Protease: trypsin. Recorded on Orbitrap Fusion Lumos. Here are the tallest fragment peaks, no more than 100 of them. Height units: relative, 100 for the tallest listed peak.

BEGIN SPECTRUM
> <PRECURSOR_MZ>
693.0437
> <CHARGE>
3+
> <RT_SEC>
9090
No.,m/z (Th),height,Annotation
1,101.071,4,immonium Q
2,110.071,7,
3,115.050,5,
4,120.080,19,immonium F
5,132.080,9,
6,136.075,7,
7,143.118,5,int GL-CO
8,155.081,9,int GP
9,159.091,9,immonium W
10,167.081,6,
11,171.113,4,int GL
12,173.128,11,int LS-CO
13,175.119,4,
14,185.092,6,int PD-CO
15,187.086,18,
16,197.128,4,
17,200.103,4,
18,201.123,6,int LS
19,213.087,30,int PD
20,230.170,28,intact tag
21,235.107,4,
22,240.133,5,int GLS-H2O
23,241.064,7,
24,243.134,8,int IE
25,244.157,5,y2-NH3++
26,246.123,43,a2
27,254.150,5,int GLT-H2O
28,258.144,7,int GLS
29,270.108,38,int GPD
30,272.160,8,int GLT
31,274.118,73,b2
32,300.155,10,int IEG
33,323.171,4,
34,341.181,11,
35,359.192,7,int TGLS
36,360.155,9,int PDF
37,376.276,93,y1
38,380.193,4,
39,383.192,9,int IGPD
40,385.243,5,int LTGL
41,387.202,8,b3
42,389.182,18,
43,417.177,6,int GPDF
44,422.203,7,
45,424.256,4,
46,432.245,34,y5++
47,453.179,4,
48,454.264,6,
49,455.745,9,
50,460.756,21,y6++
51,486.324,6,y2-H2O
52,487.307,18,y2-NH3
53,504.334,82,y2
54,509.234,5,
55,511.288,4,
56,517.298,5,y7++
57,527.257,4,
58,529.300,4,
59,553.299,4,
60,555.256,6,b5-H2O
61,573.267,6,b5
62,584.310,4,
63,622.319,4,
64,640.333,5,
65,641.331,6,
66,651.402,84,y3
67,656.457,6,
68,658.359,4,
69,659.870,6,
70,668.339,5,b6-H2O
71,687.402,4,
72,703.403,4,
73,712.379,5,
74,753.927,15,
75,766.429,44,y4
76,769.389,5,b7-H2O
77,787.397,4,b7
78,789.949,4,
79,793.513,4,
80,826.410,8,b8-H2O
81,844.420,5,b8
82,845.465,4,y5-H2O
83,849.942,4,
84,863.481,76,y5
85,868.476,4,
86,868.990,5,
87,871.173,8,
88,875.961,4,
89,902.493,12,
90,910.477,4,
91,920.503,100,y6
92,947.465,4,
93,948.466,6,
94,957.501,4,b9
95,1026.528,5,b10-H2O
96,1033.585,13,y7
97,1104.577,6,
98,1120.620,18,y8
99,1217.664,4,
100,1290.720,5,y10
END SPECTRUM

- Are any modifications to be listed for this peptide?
  Yes. To report: a TMT 6/10/11-plex tag on K17.

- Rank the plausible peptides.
  1. SWIEGLTGLSIGPDFQK(tmt) (0.99)

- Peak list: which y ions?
  y1, y2, y3, y4, y5, y6, y7, y8 and y10.

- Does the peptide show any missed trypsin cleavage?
  Zero missed sites.